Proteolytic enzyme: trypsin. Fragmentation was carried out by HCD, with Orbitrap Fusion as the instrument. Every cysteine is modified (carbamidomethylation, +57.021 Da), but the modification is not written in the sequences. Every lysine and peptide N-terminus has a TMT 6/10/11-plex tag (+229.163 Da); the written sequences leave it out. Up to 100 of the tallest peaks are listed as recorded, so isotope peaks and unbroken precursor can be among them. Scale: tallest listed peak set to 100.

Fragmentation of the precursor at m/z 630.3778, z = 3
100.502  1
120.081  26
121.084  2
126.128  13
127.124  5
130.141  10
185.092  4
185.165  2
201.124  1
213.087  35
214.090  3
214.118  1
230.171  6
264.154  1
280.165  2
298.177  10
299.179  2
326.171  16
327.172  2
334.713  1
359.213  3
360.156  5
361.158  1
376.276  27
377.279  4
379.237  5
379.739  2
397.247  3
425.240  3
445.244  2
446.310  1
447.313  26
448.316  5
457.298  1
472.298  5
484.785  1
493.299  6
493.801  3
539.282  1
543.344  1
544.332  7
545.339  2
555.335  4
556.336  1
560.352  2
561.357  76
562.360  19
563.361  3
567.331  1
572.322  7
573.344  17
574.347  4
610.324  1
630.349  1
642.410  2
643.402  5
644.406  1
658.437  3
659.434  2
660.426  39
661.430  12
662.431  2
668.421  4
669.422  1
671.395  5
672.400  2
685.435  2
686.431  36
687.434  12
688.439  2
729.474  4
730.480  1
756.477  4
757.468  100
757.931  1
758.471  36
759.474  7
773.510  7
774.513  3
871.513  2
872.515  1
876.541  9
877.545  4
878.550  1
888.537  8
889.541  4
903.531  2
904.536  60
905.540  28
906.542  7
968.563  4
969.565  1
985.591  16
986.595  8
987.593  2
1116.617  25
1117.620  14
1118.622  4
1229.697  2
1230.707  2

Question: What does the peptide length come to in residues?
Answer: 13 residues long.

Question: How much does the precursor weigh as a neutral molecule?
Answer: Subtract 1.00728 from the m/z and multiply the result by 3: 1888.112 Da.

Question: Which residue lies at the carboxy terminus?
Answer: Lysine, i.e. K.

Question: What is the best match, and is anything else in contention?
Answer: ELTLAFPDIVNAK (confidence 99%)

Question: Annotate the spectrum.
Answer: 376.276 -> y1 | 447.313 -> y2 | 561.357 -> y3 | 660.426 -> y4 | 773.510 -> y5 | 888.537 -> y6 | 985.591 -> y7 | 493.299 -> y7²⁺ | 359.213 -> b1 | 472.298 -> b2 | 573.344 -> b3 | 686.431 -> b4 | 757.468 -> b5 | 904.536 -> b6 | 1116.617 -> b8 | 1229.697 -> b9 | 543.344 -> y3-H2O | 544.332 -> y3-NH3 | 643.402 -> y4-NH3 | 756.477 -> y5-NH3 | 871.513 -> y6-NH3 | 968.563 -> y7-NH3 | 484.785 -> y7-NH3²⁺ | 555.335 -> b3-H2O | 668.421 -> b4-H2O | 658.437 -> a4 | 729.474 -> a5 | 876.541 -> a6 | 185.092 -> internal-PD-CO | 213.087 -> internal-PD | 214.118 -> internal-VN | 326.171 -> internal-PDI | 360.156 -> internal-FPD | 425.240 -> internal-PDIV | 539.282 -> internal-PDIVN | 610.324 -> internal-PDIVNA | 120.081 -> immonium F | 230.171 -> whole tag | 126.128 -> reporter | 127.124 -> reporter | 130.141 -> reporter | 121.084 -> immonium F iso1 | 214.090 -> internal-PD iso1 | 327.172 -> internal-PDI iso1 | 361.158 -> internal-FPD iso1 | 377.279 -> y1 iso1 | 448.316 -> y2 iso1 | 493.801 -> y7²⁺ iso1 | 545.339 -> y3-NH3 iso1 | 556.336 -> b3-H2O iso1 | 562.360 -> y3 iso1 | 563.361 -> y3 iso2 | 574.347 -> b3 iso1 | 644.406 -> y4-NH3 iso1 | 659.434 -> a4 iso1 | 661.430 -> y4 iso1 | 662.431 -> y4 iso2 | 669.422 -> b4-H2O iso1 | 687.434 -> b4 iso1 | 688.439 -> b4 iso2 | 730.480 -> a5 iso1 | 758.471 -> b5 iso1 | 759.474 -> b5 iso2 | 774.513 -> y5 iso1 | 872.515 -> y6-NH3 iso1 | 877.545 -> a6 iso1 | 878.550 -> a6 iso2 | 889.541 -> y6 iso1 | 905.540 -> b6 iso1 | 906.542 -> b6 iso2 | 969.565 -> y7-NH3 iso1 | 986.595 -> y7 iso1 | 987.593 -> y7 iso2 | 1117.620 -> b8 iso1 | 1118.622 -> b8 iso2 | 1230.707 -> b9 iso1

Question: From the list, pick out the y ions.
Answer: y1, y2, y3, y4, y5, y6 and y7.

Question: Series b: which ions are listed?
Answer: b1, b2, b3, b4, b5, b6, b8 and b9.

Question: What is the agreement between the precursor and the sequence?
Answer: Referenced to the computed m/z of 630.3765, the error is +2.1 ppm.

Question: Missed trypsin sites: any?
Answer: None were missed.